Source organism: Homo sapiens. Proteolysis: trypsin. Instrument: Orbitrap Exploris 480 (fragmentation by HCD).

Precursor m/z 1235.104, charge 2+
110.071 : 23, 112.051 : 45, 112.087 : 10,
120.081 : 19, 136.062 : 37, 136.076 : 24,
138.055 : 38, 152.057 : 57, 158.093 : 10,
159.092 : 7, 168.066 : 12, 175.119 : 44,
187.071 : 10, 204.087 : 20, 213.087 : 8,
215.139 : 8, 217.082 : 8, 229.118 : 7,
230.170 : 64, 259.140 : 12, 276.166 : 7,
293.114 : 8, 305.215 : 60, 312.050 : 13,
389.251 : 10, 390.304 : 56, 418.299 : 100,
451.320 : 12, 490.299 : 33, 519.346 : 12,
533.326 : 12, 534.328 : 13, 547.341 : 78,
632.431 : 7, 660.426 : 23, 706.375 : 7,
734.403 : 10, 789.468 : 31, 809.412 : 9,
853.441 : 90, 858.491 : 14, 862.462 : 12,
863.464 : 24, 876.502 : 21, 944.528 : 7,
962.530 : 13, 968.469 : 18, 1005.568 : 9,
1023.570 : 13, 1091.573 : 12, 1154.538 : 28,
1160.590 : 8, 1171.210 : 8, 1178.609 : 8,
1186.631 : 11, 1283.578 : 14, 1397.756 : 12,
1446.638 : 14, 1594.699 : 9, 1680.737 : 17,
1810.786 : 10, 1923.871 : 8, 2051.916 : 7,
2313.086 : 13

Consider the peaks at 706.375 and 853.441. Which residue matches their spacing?
It works out to 147.066, which fits phenylalanine (F) (residue mass 147.068).

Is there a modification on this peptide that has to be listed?
Yes, this peptide has a TMTpro tag on the N-terminus.

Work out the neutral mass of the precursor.
M = (m/z − 1.00728) × 2 = 2468.193 Da.

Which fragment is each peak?
175.119 → y1 +R
276.166 → y2 +T
389.251 → y3 +L
490.299 → y4 +T
706.375 → y6 +SE
853.441 → y7 +F
968.469 → y8 +D
1154.538 → y10 +GE
1283.578 → y11 +E
1446.638 → y12 +Y
1680.737 → y14 +SF
2051.916 → y17 +EIE
418.299 → b1 +(tmtpro)-I
547.341 → b2 +E
660.426 → b3 +I
789.468 → b4 +E
876.502 → b5 +S
1023.570 → b6 +F
1186.631 → b7 +Y
158.093 → y1-NH3
259.140 → y2-NH3
858.491 → b5-H2O
390.304 → a1
519.346 → a2
632.431 → a3
187.071 → int(EG)
215.139 → int(TL)
217.082 → int(ES)
293.114 → int(YE)
112.087 → imm. R-NH3
120.081 → imm. F
136.076 → imm. Y
305.215 → tag ion

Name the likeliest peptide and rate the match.
1. (tmtpro)-IEIESFYEGEDFSETLTR: secure, 99%

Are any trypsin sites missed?
Missed sites: 0.

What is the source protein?
Endoplasmic reticulum chaperone BiP (HSPA5, P11021), residues 307 to 324.